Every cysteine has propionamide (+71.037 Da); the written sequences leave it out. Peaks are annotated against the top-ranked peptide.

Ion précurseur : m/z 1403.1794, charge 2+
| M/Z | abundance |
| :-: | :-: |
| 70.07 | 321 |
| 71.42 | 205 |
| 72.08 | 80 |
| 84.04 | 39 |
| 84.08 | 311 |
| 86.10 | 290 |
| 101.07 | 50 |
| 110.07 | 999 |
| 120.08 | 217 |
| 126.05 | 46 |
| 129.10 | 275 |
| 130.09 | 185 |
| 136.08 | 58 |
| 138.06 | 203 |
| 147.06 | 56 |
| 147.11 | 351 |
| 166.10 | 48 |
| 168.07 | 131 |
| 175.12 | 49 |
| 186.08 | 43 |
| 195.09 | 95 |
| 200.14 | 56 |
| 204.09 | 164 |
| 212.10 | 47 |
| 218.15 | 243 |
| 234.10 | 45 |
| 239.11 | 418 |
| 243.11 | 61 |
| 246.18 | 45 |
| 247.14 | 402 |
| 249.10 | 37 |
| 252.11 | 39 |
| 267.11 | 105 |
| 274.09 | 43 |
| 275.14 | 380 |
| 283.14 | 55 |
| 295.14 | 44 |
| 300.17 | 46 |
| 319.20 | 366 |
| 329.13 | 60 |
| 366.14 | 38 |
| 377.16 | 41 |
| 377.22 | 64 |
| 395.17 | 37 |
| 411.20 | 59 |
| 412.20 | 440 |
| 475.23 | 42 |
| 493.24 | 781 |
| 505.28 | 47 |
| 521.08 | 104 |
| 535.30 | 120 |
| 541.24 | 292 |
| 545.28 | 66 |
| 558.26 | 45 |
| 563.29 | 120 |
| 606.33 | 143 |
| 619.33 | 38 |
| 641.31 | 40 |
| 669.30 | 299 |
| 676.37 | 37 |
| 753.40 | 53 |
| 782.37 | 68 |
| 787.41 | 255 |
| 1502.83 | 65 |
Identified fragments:
y1+ 147.11
y2+ 218.15
y3+ 319.20
y4+ 493.24
y5+ 606.33
y6+ 753.40
b2+ 239.11
b6+ 563.29
b7+ 676.37
y1-H2O+ 129.10
y1-NH3+ 130.09
y2-H2O+ 200.14
y4-H2O+ 475.23
b6-H2O+ 545.28
a6+ 535.30
internal PN 212.10
internal NAG 243.11
internal FF 295.14
immonium P 70.07
immonium Q-NH3 84.04
immonium K-NH3 84.08
immonium L/I 86.10
immonium Q 101.07
immonium H 110.07
immonium F 120.08
Best candidate: HTGPGILSMANAGPNTNGSQFFICTAK
P(correct): 90%
Elemental formula: C121H189N35O38S2; Error: +2.4 ppm; Share of listed intensity explained: 56%; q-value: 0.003; Protein: Peptidyl-prolyl cis-trans isomerase A (PPIA, P62937); Location: 92-118; Neutral mass: 2804.344 Da

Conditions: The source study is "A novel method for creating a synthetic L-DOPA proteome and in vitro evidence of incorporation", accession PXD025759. Biological source: Homo sapiens. Sample conditions: strain: SH-SY5Y; material: cell lysate tryptic digest (pooled, untreated cells); treatment: none (unconverted control digest); dose: none. The digestion used trypsin. Measurements were performed with Q Exactive as the instrument.